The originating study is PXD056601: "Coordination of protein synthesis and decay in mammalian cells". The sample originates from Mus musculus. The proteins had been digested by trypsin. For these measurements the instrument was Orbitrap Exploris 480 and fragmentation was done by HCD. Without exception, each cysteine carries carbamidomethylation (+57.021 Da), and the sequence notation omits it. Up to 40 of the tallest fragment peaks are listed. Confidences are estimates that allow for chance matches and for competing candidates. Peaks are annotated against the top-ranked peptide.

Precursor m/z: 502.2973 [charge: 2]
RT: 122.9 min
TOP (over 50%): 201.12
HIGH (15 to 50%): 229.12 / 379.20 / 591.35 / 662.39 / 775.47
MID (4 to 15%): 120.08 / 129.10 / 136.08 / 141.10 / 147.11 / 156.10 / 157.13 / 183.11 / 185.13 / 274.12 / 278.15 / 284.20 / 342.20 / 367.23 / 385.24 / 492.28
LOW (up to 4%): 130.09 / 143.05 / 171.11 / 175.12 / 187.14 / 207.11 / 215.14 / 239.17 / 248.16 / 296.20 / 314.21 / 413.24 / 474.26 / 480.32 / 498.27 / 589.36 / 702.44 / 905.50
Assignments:
147.11	y1 +K
278.15	y2 +M
379.20	y3 +T
492.28	y4 +L
591.35	y5 +V
662.39	y6 +A
775.47	y7 +L
229.12	b2 +DI
342.20	b3 +L
413.24	b4 +A
129.10	y1-H2O
130.09	y1-NH3
201.12	a2
314.21	a3
385.24	a4
157.13	int. LA-CO
171.11	int. AV
185.13	int. LA
187.14	int. LT-CO
215.14	int. LT
284.20	int. LAV
Match: DILAVLTMK, probability 0.99
Modified residues: none
Precursor error: +1.7 ppm
Matched intensity: 83%
Cleavages seen: 7 of 8
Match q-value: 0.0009
From protein: Heat shock 70 kDa protein 14 (Hspa14, Q99M31)
Residues: 475-483
Taxon: Mus musculus
Observed mass: 1002.580 Da